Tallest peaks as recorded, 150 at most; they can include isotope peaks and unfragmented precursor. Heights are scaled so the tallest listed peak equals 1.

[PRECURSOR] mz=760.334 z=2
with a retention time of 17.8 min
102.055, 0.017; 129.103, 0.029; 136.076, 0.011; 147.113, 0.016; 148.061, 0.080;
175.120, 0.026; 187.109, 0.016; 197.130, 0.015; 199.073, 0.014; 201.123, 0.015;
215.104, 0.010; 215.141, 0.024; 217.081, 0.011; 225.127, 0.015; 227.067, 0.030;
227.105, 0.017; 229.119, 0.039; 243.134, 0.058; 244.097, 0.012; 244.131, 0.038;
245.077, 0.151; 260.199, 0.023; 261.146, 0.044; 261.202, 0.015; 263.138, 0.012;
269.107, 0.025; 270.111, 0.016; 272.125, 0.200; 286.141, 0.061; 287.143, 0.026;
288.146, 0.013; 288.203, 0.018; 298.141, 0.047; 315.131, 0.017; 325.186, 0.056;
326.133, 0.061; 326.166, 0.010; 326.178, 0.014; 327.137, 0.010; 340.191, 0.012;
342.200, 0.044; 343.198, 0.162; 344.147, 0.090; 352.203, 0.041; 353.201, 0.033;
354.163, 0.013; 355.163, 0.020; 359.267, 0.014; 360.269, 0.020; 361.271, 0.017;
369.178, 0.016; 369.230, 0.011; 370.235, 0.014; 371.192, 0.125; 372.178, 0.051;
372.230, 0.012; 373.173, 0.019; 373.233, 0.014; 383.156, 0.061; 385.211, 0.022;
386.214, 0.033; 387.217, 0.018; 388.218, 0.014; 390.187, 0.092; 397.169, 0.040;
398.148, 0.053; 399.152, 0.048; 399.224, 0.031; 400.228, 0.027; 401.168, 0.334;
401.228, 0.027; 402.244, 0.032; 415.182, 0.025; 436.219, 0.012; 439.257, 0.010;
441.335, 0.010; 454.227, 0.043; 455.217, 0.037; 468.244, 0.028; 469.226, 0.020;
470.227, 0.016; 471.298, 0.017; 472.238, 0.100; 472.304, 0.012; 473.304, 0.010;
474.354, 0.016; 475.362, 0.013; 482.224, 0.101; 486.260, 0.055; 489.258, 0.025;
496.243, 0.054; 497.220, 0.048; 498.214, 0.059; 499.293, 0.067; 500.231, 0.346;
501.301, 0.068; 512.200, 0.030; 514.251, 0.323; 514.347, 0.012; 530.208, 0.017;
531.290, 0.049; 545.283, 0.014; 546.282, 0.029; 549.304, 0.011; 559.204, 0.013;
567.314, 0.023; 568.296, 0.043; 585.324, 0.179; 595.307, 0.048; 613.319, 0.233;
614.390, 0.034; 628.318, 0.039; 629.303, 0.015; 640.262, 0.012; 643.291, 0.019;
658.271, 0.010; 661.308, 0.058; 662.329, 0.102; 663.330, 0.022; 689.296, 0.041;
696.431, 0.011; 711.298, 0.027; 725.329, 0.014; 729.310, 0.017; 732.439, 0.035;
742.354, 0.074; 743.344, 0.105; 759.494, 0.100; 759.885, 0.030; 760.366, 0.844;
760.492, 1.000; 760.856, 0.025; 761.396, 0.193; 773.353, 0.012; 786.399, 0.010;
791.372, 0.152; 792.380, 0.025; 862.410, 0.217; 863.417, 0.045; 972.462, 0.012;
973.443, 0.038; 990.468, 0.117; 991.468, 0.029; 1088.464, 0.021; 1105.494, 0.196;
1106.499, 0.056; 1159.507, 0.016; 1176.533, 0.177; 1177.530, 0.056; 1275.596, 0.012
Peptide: EDVADQAEMENIR
Posterior probability: 0.90
Modified residues: none | Chemical formula: C60H98N18O26S | Explained intensity: 27% | Neutral mass: 1518.653 Da | Order not shown by the fragments: E1-D2
Annotated peaks:
102.055,a1
175.120,y1
217.081,a2
227.067,b2-H2O
245.077,b2
286.141,internal DVA
287.143,internal DVA isotope
288.203,y2
315.131,internal ADQ
326.133,b3-H2O
327.137,b3-H2O isotope
344.147,b3
397.169,b4-H2O
401.168,internal DVAD
402.244,y3
415.182,b4
512.200,b5-H2O
530.208,b5
531.290,y4
629.303,y11-H2O++
640.262,b6-H2O
658.271,b6
662.329,y5
663.330,y5 isotope
711.298,b7-H2O
729.310,b7
791.372,y6
792.380,y6 isotope
862.410,y7
863.417,y7 isotope
972.462,y8-H2O
973.443,y8-NH3
990.468,y8
991.468,y8 isotope
1088.464,y9-NH3
1105.494,y9
1106.499,y9 isotope
1159.507,y10-NH3
1176.533,y10
1177.530,y10 isotope
1275.596,y11

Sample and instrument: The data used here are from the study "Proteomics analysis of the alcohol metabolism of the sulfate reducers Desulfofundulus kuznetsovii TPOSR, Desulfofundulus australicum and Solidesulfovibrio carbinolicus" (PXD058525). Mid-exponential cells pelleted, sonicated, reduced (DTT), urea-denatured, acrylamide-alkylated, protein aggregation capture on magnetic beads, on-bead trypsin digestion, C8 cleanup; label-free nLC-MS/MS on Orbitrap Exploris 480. Conditions of this sample: organism: Desulfofundulus kuznetsovii; strain: TPOSR; material: cells; genotype: wild type; treatment: electron donor: butanol; dose: 5 mM; medium: sulfate basal medium with cobalt and vitamin B12; time: mid-exponential phase; setting: 55 °C. The digesting enzyme was trypsin. MS instrument: Orbitrap Exploris 480 | fragmentation: HCD.